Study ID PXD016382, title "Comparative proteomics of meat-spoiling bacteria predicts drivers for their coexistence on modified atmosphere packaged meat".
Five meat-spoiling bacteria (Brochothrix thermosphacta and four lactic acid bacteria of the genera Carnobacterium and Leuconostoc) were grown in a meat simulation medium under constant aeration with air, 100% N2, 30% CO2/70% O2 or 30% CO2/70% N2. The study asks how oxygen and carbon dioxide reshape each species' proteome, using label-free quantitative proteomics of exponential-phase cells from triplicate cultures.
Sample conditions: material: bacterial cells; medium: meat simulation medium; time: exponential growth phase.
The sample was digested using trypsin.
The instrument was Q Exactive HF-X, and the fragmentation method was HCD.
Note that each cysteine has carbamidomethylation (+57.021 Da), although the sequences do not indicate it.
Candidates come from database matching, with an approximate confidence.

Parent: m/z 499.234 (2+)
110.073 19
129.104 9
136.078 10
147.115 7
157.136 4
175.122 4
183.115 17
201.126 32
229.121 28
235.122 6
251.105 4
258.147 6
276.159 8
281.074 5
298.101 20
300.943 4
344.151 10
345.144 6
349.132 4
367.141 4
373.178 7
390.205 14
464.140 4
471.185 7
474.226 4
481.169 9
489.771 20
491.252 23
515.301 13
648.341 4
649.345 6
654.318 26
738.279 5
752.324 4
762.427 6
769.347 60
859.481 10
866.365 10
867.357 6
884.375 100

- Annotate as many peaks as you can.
  147.115 [y1 +K], 276.159 [y2 +E], 390.205 [y3 +N], 491.252 [y4 +T], 654.318 [y5 +Y], 769.347 [y6 +D], 884.375 [y7 +D], 229.121 [b2 +ID], 344.151 [b3 +D], 129.104 [y1-H2O], 258.147 [y2-H2O], 373.178 [y3-NH3], 474.226 [y4-NH3], 752.324 [y6-NH3], 866.365 [y7-H2O], 201.126 [a2], 345.144 [internal TNE], 136.078 [immonium Y]

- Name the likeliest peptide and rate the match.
  IDDYTNEK
Confidence in the match: secure
Competing matches: none close

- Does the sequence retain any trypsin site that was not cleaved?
  No missed sites.

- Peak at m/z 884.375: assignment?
  m/z 884.375, ion y7, the last 7 residues (DDYTNEK), charge 1+.

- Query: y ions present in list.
  y1, y2, y3, y4, y5, y6 and y7.